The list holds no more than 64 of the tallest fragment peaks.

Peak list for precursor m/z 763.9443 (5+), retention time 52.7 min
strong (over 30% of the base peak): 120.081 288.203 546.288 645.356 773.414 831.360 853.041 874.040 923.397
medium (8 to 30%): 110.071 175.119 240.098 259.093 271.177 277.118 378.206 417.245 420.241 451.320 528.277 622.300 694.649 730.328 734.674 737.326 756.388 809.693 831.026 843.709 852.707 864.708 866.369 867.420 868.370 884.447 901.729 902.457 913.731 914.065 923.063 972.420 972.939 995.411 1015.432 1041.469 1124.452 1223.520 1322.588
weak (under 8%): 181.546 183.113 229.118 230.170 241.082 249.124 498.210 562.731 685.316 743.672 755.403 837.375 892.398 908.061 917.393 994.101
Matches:
1) (tmtpro)-DSDDEEEVVHVDRDHFM(ox)DEFFEQVEEIR - secure
Precursor mass error: -0.4 ppm
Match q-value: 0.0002
Protein: Syntaxin-1B (Stx1b, P61264)
Location: 13-40
Organism: Mus musculus
Neutral mass: 3814.685 Da
Assigned peaks:
175.119,y1+
288.203,y2+
417.245,y3+
546.288,y4+
645.356,y5+
773.414,y6+
902.457,y7+
420.241,b1+
622.300,b3+
737.326,b4+
866.369,b5+
995.411,b6+
1124.452,b7+
1223.520,b8+
1322.588,b9+
730.328,b10++
837.375,b12++
972.939,b14++
1041.469,b15++
694.649,b15+++
743.672,b16+++
831.026,b18+++
874.040,b19+++
923.063,b20+++
271.177,y2-NH3+
528.277,y4-H2O+
755.403,y6-H2O+
756.388,y6-NH3+
378.206,y6-H2O++
884.447,y7-H2O+
229.118,internal EV
241.082,internal EE-H2O
249.124,internal EF-CO
259.093,internal EE
277.118,internal EF
110.071,Imm-H
120.081,Imm-F
831.360,b18+++ iso1
923.397,b20+++ iso1

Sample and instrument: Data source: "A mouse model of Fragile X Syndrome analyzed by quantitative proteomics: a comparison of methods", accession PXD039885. Organism: Mus musculus. The sample: material: cerebellum; tmt mix: wild type and Fmr1 knockout. The peptides come from proteins digested with trypsin. The instrument in this experiment was Orbitrap Eclipse; ions were fragmented by HCD.